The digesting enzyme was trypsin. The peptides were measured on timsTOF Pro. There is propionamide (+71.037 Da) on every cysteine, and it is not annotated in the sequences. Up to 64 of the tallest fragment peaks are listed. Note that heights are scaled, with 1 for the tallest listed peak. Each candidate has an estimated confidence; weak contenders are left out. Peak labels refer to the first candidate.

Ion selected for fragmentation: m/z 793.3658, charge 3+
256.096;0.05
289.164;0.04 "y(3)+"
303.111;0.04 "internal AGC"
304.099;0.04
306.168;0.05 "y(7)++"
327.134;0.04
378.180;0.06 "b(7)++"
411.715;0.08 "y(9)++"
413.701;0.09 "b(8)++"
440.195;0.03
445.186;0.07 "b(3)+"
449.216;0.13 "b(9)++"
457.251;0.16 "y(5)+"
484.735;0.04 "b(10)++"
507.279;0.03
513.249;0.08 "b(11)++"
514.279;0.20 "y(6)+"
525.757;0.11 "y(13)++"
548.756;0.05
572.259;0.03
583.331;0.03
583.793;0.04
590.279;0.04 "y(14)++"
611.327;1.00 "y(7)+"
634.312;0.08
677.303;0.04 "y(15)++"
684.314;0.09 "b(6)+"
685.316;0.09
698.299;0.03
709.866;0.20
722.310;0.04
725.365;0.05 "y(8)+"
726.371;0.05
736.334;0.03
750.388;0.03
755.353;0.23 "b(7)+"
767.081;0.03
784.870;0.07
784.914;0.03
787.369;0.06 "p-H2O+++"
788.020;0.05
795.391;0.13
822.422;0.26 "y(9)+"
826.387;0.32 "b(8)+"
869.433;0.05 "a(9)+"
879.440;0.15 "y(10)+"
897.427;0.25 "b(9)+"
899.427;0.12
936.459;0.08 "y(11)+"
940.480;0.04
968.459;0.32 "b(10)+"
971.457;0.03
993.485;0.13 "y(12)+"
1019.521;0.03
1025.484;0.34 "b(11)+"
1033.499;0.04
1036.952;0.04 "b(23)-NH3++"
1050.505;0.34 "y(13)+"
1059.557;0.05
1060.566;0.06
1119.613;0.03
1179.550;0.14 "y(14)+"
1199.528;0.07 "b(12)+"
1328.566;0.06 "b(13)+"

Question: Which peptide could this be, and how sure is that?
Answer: [Acetyl]-MDRPAAAAAAGCEGGGGPNPGPAGGR
Match confidence: 0.99
Close rivals: none

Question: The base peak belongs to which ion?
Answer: m/z 611.327 is y(7)+: the last 7 residues (PGPAGGR), charge 1+.

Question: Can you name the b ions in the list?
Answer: b3, b6, b7, b8, b9, b10, b11, b12 and b13.